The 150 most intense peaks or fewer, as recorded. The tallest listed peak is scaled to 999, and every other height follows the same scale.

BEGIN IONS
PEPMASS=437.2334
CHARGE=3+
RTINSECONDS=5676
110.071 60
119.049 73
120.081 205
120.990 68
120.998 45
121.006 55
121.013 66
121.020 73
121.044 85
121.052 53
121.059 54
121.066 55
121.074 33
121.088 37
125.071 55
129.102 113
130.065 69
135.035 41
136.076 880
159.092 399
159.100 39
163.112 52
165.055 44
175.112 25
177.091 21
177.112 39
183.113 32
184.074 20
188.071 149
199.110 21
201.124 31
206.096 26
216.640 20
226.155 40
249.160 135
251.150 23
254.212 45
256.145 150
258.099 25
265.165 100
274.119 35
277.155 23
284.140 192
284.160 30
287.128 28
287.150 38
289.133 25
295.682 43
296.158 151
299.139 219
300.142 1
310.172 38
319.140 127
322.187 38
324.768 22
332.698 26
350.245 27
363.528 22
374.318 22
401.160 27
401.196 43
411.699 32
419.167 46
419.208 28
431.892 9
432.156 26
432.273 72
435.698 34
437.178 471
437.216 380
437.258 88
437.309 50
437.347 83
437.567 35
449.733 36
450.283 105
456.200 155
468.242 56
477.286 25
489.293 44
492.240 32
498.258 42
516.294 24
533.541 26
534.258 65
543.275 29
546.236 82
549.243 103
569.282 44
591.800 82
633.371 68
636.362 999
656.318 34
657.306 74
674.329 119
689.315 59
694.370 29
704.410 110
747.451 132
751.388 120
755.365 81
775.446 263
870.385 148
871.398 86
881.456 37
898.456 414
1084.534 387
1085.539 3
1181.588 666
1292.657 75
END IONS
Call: KPWFDFRKW [very high, 99%]
Formula: C67H88N16O12
Precursor error: +1.2 ppm
Share of listed intensity explained: 35%
Backbone bonds with an ion: 6 of 8
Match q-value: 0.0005
From protein: TATA box-binding protein-associated factor RNA polymerase I subunit B (TAF1B, Q53T94)
Annotated peaks: 120.081 [Imm-F], 159.092 [Imm-W], 226.155 [b2], 310.172 [y4-NH3++], 432.273 [int FRK], 449.733 [y6++], 489.293 [y3], 534.258 [y7-NH3++], 546.236 [int PWFD], 636.362 [y4], 656.318 [b5-H2O], 657.306 [b5-NH3], 674.329 [b5], 751.388 [y5], 898.456 [y6], 1084.534 [y7], 1085.539 [y7 13C], 1181.588 [y8]
Likely also present: YYLDWIHHY (3+, m/z 437.21): 319.140 [y2], 456.200 [y3], 569.282 [y4], 755.365 [y5], 870.385 [y6]

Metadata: Species of origin: Homo sapiens. Sample details: material: primary tumor tissue (colon); clinical group: colorectal adenocarcinoma; extract: HLA class I peptides (W6/32 immunoprecipitation). No protease was used to prepare these peptides. Instrument: Orbitrap Ascend.